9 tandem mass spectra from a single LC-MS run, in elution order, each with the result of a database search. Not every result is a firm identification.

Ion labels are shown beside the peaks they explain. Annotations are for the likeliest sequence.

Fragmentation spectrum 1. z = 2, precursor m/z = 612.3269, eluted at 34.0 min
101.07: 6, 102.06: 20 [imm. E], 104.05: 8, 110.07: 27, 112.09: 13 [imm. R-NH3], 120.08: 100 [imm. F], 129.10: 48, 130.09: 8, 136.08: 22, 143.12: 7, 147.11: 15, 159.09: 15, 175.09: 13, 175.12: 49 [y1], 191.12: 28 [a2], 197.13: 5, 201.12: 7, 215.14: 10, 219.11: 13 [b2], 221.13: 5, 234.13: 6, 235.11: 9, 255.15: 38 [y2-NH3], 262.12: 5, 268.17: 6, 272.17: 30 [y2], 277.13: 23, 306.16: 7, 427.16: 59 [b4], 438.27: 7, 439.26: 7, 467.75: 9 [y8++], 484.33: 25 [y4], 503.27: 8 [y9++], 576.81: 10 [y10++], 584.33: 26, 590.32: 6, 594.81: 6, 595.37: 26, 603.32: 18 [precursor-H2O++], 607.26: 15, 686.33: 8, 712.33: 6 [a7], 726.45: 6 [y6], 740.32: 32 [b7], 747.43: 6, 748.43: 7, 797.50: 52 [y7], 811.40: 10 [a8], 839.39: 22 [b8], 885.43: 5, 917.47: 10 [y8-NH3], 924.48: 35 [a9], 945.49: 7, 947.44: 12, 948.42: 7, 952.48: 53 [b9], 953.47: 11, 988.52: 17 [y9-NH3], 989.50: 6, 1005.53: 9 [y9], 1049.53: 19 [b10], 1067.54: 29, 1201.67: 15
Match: AFADALEVIPR plus a sodium ion in place of a proton (+21.982 Da), site not determined
Posterior probability: 0.90
Precursor neutral mass: 1222.639 Da

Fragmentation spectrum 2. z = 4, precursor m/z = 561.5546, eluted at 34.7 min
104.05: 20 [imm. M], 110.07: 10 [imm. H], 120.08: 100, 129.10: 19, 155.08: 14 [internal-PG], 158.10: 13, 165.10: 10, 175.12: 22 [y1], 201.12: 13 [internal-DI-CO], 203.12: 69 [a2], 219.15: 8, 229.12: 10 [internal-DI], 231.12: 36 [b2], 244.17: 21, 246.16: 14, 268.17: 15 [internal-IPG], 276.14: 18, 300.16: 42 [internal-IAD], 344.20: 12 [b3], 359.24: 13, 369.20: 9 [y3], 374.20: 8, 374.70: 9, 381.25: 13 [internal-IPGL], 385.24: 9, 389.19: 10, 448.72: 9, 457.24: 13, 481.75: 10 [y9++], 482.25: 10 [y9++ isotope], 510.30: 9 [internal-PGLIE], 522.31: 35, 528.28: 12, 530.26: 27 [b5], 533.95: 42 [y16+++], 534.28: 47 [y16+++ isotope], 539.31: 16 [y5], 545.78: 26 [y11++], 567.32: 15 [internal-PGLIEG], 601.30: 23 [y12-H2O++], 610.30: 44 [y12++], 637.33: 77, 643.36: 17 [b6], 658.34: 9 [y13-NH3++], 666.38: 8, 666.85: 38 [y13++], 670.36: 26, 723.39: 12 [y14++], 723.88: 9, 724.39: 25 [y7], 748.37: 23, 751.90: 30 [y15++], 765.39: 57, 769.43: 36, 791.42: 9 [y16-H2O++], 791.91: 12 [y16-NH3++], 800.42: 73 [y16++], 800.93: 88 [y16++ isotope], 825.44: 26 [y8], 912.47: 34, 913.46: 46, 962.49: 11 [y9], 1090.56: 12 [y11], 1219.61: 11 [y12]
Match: MVIADIPGLIEGAHTGQGLGHR as its M+1 isotope
Posterior probability: 0.99
Modified residues: none; Backbone bonds with an ion: 15 of 21; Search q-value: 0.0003; Protein: GTPase Obg (obg, Q72DK0); Species: Nitratidesulfovibrio vulgaris; Precursor neutral mass: 2242.189 Da (M+1 peak)

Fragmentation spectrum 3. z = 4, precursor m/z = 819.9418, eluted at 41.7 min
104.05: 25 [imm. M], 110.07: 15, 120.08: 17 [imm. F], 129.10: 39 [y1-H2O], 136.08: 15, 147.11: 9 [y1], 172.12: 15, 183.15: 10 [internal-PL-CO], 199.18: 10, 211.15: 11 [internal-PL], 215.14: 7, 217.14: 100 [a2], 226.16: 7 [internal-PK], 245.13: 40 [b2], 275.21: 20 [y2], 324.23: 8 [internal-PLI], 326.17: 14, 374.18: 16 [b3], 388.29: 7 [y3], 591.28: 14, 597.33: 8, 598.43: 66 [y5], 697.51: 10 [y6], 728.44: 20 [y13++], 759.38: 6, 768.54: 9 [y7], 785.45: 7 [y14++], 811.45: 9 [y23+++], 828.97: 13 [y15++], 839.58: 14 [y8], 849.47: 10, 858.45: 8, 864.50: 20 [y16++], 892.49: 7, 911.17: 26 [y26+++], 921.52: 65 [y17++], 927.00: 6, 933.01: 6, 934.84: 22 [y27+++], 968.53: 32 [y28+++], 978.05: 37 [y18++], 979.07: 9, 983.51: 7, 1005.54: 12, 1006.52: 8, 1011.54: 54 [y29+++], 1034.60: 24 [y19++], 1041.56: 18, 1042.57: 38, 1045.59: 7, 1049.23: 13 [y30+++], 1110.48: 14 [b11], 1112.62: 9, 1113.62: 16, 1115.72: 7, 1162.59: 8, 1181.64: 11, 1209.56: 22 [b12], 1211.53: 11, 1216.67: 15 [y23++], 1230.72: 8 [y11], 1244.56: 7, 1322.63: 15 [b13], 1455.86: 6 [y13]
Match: MLETAGEIADGVLINASNPKDFEAAVPLIKK plus a sodium ion in place of a proton (+21.982 Da), site not determined
Posterior probability: 0.90
Protein: 5,10-methylenetetrahydromethanopterin reductase (mer, Q6M159); Species: Methanococcus maripaludis; Precursor neutral mass: 3275.738 Da

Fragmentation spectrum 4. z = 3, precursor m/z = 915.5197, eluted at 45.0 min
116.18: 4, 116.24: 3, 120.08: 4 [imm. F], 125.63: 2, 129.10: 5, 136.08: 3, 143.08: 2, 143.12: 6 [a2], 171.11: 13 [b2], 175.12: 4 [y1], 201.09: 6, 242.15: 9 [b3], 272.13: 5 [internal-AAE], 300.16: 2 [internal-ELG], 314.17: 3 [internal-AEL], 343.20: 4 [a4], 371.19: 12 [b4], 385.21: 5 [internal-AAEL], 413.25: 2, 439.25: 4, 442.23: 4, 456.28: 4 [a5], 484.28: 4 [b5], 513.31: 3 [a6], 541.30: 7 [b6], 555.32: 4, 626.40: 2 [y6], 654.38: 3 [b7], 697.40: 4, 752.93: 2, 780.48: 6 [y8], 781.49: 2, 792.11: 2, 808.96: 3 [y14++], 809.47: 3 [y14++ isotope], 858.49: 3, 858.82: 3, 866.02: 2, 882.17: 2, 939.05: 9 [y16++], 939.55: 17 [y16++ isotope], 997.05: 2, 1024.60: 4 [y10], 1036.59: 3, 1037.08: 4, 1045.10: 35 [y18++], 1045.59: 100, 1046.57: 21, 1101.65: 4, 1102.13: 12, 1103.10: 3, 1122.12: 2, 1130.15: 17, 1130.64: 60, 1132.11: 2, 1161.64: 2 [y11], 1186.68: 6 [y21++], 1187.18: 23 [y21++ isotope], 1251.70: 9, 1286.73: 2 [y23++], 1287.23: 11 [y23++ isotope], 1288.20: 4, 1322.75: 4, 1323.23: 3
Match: VAAELGLPDFIIWRHPFPGPGLAIR as its M+2 isotope
Posterior probability: 0.99
Modified residues: none; Backbone bonds with an ion: 13 of 24; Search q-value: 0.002; Protein: GMP synthase [glutamine-hydrolyzing] (guaA, Q72D86); Species: Nitratidesulfovibrio vulgaris; Precursor neutral mass: 2743.537 Da (M+2 peak)

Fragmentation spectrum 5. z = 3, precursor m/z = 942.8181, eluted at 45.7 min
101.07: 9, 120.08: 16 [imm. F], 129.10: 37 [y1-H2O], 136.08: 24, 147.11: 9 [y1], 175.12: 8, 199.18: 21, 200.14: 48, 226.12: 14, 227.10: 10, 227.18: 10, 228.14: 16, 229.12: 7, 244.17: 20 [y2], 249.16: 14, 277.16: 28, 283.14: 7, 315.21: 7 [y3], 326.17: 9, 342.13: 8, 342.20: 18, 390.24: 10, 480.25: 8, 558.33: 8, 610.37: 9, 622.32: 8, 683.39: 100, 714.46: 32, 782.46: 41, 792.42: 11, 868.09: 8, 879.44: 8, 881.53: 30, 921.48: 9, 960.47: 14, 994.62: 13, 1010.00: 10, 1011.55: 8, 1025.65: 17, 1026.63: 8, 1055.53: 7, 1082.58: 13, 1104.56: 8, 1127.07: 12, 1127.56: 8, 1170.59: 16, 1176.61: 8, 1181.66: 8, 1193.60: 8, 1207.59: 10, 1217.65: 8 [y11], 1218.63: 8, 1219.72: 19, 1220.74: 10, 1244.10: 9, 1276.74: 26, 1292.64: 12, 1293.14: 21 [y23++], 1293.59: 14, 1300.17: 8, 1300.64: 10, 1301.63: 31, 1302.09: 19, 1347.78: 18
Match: KIFEEAEENSPSIIFIDEIDAVAPK and a sodium ion in place of a proton (+21.982 Da), position not fixed by the fragments
Posterior probability: 0.40
Precursor neutral mass: 2825.432 Da

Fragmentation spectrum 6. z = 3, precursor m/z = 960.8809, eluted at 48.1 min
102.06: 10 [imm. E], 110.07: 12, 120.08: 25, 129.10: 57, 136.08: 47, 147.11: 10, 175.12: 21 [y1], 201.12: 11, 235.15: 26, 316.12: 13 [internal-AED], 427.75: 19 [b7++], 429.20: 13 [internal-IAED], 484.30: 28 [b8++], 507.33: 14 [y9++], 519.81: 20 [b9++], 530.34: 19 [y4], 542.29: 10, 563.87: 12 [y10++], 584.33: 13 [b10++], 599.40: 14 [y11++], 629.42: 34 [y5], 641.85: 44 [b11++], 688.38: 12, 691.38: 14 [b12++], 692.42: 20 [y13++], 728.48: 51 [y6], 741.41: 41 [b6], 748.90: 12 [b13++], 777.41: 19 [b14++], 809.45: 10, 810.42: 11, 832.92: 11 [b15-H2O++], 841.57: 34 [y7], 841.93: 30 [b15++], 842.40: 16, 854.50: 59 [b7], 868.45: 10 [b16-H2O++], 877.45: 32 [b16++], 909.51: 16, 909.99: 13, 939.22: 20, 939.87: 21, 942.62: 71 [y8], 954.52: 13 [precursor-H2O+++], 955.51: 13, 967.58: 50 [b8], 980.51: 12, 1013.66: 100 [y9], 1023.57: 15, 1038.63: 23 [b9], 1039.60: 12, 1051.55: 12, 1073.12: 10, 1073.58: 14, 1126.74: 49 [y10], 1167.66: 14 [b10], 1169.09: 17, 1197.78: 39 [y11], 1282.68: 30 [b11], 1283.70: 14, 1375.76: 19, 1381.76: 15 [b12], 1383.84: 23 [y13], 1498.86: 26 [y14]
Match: M[+15.9949]QRPLVIIAEDVDGEALATLVVNKLR as its M+1 isotope
Posterior probability: 0.90
Could also be: MQRP[+15.9949]LVIIAEDVDGEALATLVVNKLR as its M+1 isotope, probability 0.05
Localization is not certain.
Modified residues: oxidation on M1; Backbone bonds with an ion: 18 of 25; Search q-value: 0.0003; Protein: Chaperonin GroEL (groEL, Q72AL6); Species: Nitratidesulfovibrio vulgaris; Precursor neutral mass: 2879.621 Da (M+1 peak)

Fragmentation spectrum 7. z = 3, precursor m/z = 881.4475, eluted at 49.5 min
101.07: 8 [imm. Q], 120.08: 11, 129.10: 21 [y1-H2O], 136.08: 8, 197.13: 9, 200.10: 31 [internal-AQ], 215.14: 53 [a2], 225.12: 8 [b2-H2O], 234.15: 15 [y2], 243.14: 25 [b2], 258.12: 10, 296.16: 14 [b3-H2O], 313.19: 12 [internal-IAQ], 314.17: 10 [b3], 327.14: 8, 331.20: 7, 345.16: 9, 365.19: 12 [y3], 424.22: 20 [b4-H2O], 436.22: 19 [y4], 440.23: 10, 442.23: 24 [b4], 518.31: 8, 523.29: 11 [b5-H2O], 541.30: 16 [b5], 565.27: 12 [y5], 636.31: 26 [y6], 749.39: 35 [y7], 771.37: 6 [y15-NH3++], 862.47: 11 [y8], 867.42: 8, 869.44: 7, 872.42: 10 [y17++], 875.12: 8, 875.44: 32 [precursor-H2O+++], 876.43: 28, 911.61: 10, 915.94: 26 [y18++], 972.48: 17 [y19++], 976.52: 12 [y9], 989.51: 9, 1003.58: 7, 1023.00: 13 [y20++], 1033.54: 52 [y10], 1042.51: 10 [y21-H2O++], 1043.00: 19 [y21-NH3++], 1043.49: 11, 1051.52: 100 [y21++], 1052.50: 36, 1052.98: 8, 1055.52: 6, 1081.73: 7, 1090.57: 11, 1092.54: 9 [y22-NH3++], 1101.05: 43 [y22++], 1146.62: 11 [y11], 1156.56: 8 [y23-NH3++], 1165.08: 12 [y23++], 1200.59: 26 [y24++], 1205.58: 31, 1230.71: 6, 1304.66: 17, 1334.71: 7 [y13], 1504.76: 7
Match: EIAQVGTISANSDSTIGNIIAEAMSK + a sodium ion in place of a proton (+21.982 Da) (site open)
Posterior probability: 0.90
Protein: Chaperonin GroEL (groEL, Q72AL6); Species: Nitratidesulfovibrio vulgaris; Precursor neutral mass: 2641.321 Da

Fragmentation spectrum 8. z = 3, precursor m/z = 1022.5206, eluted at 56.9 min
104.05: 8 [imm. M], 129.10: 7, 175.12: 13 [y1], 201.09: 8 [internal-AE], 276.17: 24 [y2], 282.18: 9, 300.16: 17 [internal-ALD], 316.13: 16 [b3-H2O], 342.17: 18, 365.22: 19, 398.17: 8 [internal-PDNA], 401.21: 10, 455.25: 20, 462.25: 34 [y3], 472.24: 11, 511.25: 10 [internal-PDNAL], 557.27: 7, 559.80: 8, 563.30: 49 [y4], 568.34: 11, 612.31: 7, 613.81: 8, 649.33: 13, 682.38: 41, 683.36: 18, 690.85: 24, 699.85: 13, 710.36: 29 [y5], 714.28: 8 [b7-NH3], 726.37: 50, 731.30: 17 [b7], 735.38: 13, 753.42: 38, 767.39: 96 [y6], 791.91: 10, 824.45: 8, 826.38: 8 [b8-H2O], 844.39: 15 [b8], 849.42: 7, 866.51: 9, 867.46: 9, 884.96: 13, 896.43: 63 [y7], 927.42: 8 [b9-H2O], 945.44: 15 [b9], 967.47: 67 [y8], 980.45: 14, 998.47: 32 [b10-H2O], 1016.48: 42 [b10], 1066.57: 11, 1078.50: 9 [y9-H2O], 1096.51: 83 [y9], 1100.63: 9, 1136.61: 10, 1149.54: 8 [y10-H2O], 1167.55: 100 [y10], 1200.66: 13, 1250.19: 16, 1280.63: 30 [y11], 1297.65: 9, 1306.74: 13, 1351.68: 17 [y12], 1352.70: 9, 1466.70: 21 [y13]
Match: TTMPDNALTAP[+15.9949]LATALDALAEAEGFTWTR as its M+1 isotope
Posterior probability: 0.90
Modified residues: oxidation on P11; Backbone bonds with an ion: 17 of 28; Protein: NADH dehydrogenase subunit C (Dvul_0965, A0A0H3A757); Species: Nitratidesulfovibrio vulgaris; Precursor neutral mass: 3064.540 Da (M+1 peak)

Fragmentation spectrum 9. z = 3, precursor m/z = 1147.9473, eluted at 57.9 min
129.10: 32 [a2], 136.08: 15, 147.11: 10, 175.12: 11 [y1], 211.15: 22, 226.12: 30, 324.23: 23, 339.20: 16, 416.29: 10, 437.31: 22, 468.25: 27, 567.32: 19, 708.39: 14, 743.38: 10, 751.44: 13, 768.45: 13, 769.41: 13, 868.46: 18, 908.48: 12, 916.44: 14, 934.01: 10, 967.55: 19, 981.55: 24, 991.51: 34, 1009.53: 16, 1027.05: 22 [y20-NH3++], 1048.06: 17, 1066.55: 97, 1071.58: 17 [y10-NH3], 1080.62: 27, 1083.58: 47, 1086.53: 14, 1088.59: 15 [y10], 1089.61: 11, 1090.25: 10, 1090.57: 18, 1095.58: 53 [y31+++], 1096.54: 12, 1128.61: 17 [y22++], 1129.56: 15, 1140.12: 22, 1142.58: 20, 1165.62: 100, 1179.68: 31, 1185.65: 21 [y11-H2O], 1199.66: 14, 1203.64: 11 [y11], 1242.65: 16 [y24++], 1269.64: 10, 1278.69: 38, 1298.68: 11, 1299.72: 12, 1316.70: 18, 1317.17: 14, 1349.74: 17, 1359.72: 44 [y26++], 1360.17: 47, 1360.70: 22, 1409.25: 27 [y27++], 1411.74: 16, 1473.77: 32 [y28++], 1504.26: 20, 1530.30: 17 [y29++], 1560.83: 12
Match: GVPQIEVSFDIDANGIVNVAAKDLGTGKEQSIR as its M+1 isotope
Posterior probability: 0.90
Modified residues: none; Backbone bonds with an ion: 10 of 32; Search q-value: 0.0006; Protein: Chaperone protein DnaK (dnaK, Q72DW8); Species: Nitratidesulfovibrio vulgaris; Precursor neutral mass: 3440.820 Da (M+1 peak)

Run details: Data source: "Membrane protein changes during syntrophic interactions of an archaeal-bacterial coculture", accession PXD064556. The study's record names Nitratidesulfovibrio vulgaris str. Hildenborough and Methanococcus maripaludis S2. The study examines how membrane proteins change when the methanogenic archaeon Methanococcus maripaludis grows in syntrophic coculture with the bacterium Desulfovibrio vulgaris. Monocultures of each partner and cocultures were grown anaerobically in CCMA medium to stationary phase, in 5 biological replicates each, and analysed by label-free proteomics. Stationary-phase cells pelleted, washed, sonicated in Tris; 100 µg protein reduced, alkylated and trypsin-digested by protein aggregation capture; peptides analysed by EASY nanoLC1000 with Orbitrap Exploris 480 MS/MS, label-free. Experimental condition: material: whole cells; medium: CCMA medium, anaerobic, 37 °C; time: stationary phase. Proteins were digested with trypsin. MS/MS on Orbitrap Exploris 480, fragmentation by HCD.